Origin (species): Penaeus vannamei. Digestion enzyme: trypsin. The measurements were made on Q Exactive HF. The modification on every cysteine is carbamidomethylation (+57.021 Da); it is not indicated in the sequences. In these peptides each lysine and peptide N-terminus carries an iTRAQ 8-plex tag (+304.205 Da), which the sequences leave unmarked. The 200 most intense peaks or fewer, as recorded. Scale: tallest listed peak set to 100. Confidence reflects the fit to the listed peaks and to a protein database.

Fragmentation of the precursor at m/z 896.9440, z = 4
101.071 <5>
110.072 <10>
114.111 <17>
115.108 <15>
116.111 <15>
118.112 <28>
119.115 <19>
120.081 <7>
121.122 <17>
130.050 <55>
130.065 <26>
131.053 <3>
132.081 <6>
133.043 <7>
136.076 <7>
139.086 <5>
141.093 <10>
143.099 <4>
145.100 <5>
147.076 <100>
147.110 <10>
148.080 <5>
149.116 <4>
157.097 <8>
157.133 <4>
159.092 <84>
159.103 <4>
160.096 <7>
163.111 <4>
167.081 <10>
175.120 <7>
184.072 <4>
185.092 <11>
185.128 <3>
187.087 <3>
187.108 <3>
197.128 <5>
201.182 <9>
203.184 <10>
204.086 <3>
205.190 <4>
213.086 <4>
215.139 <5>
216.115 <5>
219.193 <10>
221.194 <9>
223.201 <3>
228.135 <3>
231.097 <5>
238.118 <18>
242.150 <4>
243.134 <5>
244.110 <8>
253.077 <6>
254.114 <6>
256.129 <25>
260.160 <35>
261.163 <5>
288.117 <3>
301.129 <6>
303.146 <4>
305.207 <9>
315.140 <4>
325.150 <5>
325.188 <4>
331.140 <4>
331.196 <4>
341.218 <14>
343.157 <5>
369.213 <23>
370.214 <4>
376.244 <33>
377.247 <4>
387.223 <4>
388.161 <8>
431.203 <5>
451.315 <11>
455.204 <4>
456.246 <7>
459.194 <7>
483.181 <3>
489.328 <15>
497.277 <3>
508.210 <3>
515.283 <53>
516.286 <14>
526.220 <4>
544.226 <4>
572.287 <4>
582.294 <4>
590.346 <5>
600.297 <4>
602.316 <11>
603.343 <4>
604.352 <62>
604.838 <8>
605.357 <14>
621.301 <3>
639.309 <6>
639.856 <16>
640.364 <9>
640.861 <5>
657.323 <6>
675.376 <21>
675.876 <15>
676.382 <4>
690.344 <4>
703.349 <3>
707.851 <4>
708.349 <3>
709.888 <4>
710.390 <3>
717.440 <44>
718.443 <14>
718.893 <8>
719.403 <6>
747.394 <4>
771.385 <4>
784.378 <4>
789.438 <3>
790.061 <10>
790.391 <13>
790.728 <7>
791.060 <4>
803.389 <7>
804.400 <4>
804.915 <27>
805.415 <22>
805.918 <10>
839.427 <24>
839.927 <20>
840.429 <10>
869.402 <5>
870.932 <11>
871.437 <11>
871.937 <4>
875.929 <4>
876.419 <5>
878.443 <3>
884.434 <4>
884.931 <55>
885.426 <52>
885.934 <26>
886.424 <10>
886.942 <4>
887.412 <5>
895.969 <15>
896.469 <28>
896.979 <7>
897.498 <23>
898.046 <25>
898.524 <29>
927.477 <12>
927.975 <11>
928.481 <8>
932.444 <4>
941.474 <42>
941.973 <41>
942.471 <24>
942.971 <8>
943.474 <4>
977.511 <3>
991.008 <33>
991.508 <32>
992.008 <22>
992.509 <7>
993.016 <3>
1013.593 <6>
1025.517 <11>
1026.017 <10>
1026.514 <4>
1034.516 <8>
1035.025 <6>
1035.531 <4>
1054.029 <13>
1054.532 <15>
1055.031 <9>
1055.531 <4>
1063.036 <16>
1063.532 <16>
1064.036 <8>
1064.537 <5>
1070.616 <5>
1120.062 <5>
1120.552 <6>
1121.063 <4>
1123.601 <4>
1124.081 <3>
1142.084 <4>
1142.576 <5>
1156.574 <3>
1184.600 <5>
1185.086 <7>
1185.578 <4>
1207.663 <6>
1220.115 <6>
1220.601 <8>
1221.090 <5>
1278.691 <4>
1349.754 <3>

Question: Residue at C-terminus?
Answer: Q = glutamine.

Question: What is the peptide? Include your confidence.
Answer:
  AIDIPAQGHAASGDCIVSGWGALTEGGSSPSALQ | 0.99

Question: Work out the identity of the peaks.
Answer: 101.071 [immonium Q], 110.072 [immonium H], 114.111 [reporter], 115.108 [reporter], 116.111 [reporter], 118.112 [reporter], 119.115 [reporter], 121.122 [reporter], 130.050 [y1-NH3+], 131.053 [y1-NH3+ isotope], 133.043 [immonium C(cam)], 147.076 [y1+], 148.080 [y1+ isotope], 157.097 [int SP-CO], 157.133 [int AL-CO], 159.092 [immonium W], 160.096 [immonium W isotope], 167.081 [int SP-H2O], 185.092 [int SP], 185.128 [int AL], 187.108 [int VS], 197.128 [int LT-H2O], 213.086 [int TE-H2O], 215.139 [int LT], 216.115 [int GW-CO], 231.097 [int TE], 238.118 [int PSA-H2O], 242.150 [y2-H2O+], 243.134 [y2-NH3+], 244.110 [int GW], 256.129 [int PSA], 260.160 [y2+], 261.163 [y2+ isotope], 288.117 [int TEG], 301.129 [int GWG], 331.140 [int SGW], 331.196 [y3+], 369.213 [int PSAL], 370.214 [int PSAL isotope], 376.244 [b1+], 377.247 [b1+ isotope], 388.161 [int SGWG], 489.328 [b2+], 497.277 [y5-H2O+], 515.283 [y5+], 516.286 [y5+ isotope], 602.316 [y6+], 604.352 [b3+], 605.357 [b3+ isotope], 639.856 [b10++], 675.376 [b11++], 675.876 [b11++ isotope], 676.382 [b11++ 2nd isotope], 709.888 [b12-H2O++], 710.390 [b12-H2O++ isotope], 717.440 [b4+], 718.443 [b4+ isotope], 718.893 [b12++], 747.394 [b13++], 803.389 [y9+], 804.915 [b14++], 805.415 [b14++ isotope], 805.918 [b14++ 2nd isotope], 875.929 [b15-H2O++], 876.419 [b15-NH3++], 884.931 [b15++], 885.426 [b15++ isotope], 885.934 [b15++ 2nd isotope], 932.444 [y10+], 941.474 [b16++], 941.973 [b16++ isotope], 942.471 [b16++ 2nd isotope], 942.971 [b16++ 3rd isotope], 991.008 [b17++], 991.508 [b17++ isotope], 992.008 [b17++ 2nd isotope], 992.509 [b17++ 3rd isotope], 1013.593 [b7+], 1025.517 [b18-H2O++], 1026.017 [b18-H2O++ isotope], 1026.514 [b18-H2O++ 2nd isotope], 1034.516 [b18++], 1035.025 [b18++ isotope], 1035.531 [b18++ 2nd isotope], 1054.029 [b19-H2O++], 1054.532 [b19-H2O++ isotope], 1055.031 [b19-H2O++ 2nd isotope], 1055.531 [b19-H2O++ 3rd isotope], 1063.036 [b19++], 1063.532 [b19++ isotope], 1064.036 [b19++ 2nd isotope], 1064.537 [b19++ 3rd isotope], 1070.616 [b8+], 1184.600 [b21++], 1207.663 [b9+], 1220.115 [b22++], 1278.691 [b10+], 1349.754 [b11+]

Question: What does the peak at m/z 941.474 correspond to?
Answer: It is b16++ at m/z 941.474: the first 16 residues (AIDIPAQGHAASGDCI), charge 2+.